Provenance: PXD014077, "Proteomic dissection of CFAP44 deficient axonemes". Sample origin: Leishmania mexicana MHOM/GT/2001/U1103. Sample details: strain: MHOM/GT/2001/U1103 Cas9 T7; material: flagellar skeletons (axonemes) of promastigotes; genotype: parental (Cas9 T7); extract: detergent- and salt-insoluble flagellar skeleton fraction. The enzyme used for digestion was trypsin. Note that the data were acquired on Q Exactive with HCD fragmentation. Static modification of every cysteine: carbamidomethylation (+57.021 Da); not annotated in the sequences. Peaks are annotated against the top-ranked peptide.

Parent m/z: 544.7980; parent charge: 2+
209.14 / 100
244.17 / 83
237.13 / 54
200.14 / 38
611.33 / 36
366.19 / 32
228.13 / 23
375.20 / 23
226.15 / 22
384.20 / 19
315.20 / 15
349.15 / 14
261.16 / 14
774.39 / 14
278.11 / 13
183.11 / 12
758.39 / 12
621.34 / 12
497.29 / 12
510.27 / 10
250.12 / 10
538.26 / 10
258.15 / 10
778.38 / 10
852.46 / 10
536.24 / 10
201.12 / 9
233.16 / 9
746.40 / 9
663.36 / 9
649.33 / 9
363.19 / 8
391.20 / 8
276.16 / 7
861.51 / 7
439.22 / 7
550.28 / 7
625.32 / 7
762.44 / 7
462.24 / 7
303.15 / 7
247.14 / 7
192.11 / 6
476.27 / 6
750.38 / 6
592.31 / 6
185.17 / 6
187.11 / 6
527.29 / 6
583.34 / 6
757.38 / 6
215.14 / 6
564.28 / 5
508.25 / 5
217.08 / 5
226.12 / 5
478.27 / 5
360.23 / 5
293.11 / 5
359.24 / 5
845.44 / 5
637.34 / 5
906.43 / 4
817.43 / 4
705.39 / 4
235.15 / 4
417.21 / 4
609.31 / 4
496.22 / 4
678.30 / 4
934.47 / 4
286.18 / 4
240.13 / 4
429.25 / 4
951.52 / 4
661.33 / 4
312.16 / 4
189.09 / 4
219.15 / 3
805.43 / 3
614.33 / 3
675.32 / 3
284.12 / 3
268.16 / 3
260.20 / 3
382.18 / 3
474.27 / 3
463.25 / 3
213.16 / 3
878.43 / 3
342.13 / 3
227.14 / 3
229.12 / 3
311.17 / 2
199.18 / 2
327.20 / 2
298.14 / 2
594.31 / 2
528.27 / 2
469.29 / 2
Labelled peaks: 244.17 y2; 315.20 y3; 478.27 y4; 592.31 y5; 705.39 y6; 852.46 y7; 951.52 y8; 476.27 y8 2+; 237.13 b2; 384.20 b3; 497.29 b4; 611.33 b5; 774.39 b6; 845.44 b7; 226.15 y2-H2O; 227.14 y2-NH3; 366.19 b3-H2O; 594.31 b5-NH3; 209.14 a2; 469.29 a4; 583.34 a5; 746.40 a6; 817.43 a7; 200.14 internal-LN-CO; 219.15 internal-VF-CO; 228.13 internal-LN; 233.16 internal-FL-CO; 247.14 internal-VF; 250.12 internal-NY-CO; 261.16 internal-FL; 278.11 internal-NY; 349.15 internal-NYA; 360.23 internal-VFL; 375.20 internal-FLN; 391.20 internal-LNY; 462.24 internal-LNYA; 474.27 internal-VFLN; 538.26 internal-FLNY
Top candidate: HVFLNYAPK - near certain
PTMs: none | Formula: C53H77N13O12 | Theoretical neutral mass: 1087.5815 Da | Precursor error: -0.0 ppm | Matched intensity: 66% | Cleavages seen: 7 of 8 | Source protein: Dynein heavy chain (LMXM_26_1020, E9AY81) | Protein positions: 72-80 | Organism: Leishmania mexicana | Measured neutral mass: 1087.581 Da